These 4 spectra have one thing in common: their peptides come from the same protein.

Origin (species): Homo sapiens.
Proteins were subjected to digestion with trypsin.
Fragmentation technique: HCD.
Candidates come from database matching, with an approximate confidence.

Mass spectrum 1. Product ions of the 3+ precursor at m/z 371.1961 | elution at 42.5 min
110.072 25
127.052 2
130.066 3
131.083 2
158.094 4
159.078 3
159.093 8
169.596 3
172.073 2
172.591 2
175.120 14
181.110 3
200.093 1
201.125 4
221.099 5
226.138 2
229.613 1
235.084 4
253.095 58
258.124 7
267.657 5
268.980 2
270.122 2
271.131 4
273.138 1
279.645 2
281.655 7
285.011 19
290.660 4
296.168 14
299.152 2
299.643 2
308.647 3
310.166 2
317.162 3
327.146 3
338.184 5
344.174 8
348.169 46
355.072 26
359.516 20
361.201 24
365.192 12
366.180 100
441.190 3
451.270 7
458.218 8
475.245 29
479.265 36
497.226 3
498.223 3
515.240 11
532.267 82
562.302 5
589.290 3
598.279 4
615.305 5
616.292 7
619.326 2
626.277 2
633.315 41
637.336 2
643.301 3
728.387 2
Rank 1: HDILTGNWR
Posterior probability: 0.99
Fragment ions: 175.120 y1, 361.201 y2, 475.245 y3, 532.267 y4, 633.315 y5, 317.162 y5 2+, 253.095 b2, 127.052 b2 2+, 366.180 b3, 479.265 b4, 290.660 b5 2+, 637.336 b6, 158.094 y1-NH3, 344.174 y2-NH3, 172.591 y2-NH3 2+, 458.218 y3-NH3, 229.613 y3-NH3 2+, 515.240 y4-NH3, 258.124 y4-NH3 2+, 615.305 y5-H2O, 616.292 y5-NH3, 308.647 y5-NH3 2+, 728.387 y6-H2O, 235.084 b2-H2O, 348.169 b3-H2O, 562.302 b5-H2O, 281.655 b5-H2O 2+, 619.326 b6-H2O, 310.166 b6-H2O 2+, 338.184 a3, 451.270 a4, 365.192 parent-H2O 3+, 131.083 int(TG-CO), 159.078 int(TG), 172.073 int(GN), 110.072 H immonium, 159.093 W immonium

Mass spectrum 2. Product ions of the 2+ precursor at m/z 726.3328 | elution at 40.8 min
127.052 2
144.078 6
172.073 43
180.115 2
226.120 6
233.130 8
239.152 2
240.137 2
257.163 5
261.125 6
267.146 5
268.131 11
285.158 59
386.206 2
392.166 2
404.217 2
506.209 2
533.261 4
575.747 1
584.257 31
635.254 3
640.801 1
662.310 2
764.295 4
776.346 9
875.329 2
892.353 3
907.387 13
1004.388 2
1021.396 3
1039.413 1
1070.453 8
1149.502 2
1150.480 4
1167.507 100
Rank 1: NGIPYMNEEQEK
Posterior probability: 0.99
Fragment ions: 404.217 y3, 533.261 y4, 662.310 y5, 776.346 y6, 907.387 y7, 1070.453 y8, 1167.507 y9, 584.257 y9 2+, 640.801 y10 2+, 172.073 b2, 285.158 b3, 386.206 y3-H2O, 1149.502 y9-H2O, 1150.480 y9-NH3, 575.747 y9-NH3 2+, 267.146 b3-H2O, 268.131 b3-NH3, 144.078 a2, 257.163 a3, 233.130 int(PY-CO), 261.125 int(PY), 392.166 int(PYM), 506.209 int(PYMN), 635.254 int(PYMNE), 764.295 int(PYMNEE)

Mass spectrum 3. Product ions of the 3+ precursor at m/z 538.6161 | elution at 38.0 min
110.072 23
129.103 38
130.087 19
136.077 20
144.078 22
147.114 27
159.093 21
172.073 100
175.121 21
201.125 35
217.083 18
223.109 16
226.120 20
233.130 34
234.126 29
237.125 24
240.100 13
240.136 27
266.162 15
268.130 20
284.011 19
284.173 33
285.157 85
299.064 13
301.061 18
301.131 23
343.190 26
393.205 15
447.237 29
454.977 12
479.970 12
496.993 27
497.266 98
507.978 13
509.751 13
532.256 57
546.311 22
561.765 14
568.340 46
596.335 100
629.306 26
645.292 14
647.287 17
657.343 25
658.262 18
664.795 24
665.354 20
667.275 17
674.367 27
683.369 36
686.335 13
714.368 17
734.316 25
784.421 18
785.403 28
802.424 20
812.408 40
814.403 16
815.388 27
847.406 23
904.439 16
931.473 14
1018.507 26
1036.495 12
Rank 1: RWPGVSEQQVYHK
Posterior probability: 0.99
Fragment ions: 147.114 y1, 284.173 y2, 447.237 y3, 546.311 y4, 674.367 y5, 802.424 y6, 931.473 y7, 1018.507 y8, 509.751 y8 2+, 343.190 b2, 497.266 b4, 596.335 b5, 683.369 b6, 812.408 b7, 129.103 y1-H2O, 130.087 y1-NH3, 266.162 y2-H2O, 657.343 y5-NH3, 785.403 y6-NH3, 393.205 y6-NH3 2+, 665.354 b6-H2O, 568.340 a5, 784.421 a7, 110.072 H immonium, 136.077 Y immonium, 159.093 W immonium

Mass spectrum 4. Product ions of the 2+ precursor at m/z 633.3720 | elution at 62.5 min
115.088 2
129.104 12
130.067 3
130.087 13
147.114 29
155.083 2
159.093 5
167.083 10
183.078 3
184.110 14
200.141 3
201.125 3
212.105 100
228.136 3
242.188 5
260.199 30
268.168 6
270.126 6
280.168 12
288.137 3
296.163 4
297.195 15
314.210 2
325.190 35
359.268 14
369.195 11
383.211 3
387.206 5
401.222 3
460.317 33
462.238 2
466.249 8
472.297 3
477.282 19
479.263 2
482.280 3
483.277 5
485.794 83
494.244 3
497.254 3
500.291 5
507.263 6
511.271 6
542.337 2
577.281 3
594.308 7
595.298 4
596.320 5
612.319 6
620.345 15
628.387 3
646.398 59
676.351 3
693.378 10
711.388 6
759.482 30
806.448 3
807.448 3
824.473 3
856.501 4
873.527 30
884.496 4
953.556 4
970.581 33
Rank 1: [Gln->pyro-Glu]-QALPNIWTVLK
Posterior probability: 0.99
Fragment ions: 147.114 y1, 260.199 y2, 359.268 y3, 460.317 y4, 646.398 y5, 759.482 y6, 873.527 y7, 970.581 y8, 485.794 y8 2+, 542.337 y9 2+, 183.078 b2, 296.163 b3, 507.263 b5, 620.345 b6, 129.104 y1-H2O, 130.087 y1-NH3, 242.188 y2-H2O, 628.387 y5-H2O, 856.501 y7-NH3, 953.556 y8-NH3, 477.282 y8-NH3 2+, 155.083 a2, 268.168 a3, 479.263 a5, 184.110 int(PN-CO), 200.141 int(NI-CO), 201.125 int(TV), 212.105 int(PN), 228.136 int(NI), 270.126 int(WT-H2O), 288.137 int(WT), 314.210 int(TVL), 325.190 int(LPN), 369.195 int(WTV-H2O), 383.211 int(IWT-H2O), 387.206 int(WTV), 401.222 int(IWT), 500.291 int(IWTV), 511.271 int(PNIW), 612.319 int(PNIWT), 711.388 int(PNIWTV), 159.093 W immonium

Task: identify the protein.
Poly(A)-specific ribonuclease PNLDC1 (PNLDC1, Q8NA58).

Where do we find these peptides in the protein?
NGIPYMNEEQEK (117-128), HDILTGNWR (132-140), QALPNIWTVLK (189-199), RWPGVSEQQVYHK (429-441).

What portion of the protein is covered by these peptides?
Sequence coverage is 9% (45 of 520 residues).